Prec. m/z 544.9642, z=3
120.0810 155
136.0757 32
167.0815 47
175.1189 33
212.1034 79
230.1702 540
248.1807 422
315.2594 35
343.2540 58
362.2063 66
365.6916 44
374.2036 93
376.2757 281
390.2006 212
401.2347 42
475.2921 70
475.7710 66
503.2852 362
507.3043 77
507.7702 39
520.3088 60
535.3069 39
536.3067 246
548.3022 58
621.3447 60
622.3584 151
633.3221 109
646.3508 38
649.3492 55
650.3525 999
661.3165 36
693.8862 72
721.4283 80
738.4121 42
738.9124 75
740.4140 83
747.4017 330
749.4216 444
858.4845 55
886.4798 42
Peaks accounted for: y1 (376.2757); y2 (536.3067); y4 (747.4017); y4^2 (374.2036); b1 (390.2006); b2 (503.2852); b3 (650.3525); b4 (749.4216); b5 (886.4798); y3-17 (633.3221); y4-17^2 (365.6916); a1 (362.2063); a2 (475.2921); a3 (622.3584); a4 (721.4283); a5 (858.4845); internal PN (212.1034); F immonium (120.0810); whole tag (230.1702)
Matches:
#1 [TMT6plex]-C[Carbamidomethyl]LFVHPNC[Carbamidomethyl]K[TMT6plex] (99%)
Elemental formula: C67[13C]8H119N17[15N]2O17S2
Precursor error: +1.6 ppm
Matched intensity: 75%
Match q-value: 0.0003
Observed mass: 1631.871 Da
Stretches of unproven order: P6-N7

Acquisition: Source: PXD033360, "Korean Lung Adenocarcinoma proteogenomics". Sample source (organism): Homo sapiens. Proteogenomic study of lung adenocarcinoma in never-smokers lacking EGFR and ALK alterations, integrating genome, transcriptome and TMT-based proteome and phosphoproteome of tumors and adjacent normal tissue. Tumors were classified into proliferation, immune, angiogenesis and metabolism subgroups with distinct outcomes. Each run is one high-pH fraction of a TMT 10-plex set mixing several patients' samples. Conditions of this sample: material: lung tissue; clinical group: never-smoker lung adenocarcinoma without EGFR or ALK alteration; extract: tryptic peptides, high-pH reversed-phase fraction, global proteome; fraction: 23. Enzyme: trypsin. Note that the data were acquired on Q Exactive with HCD fragmentation.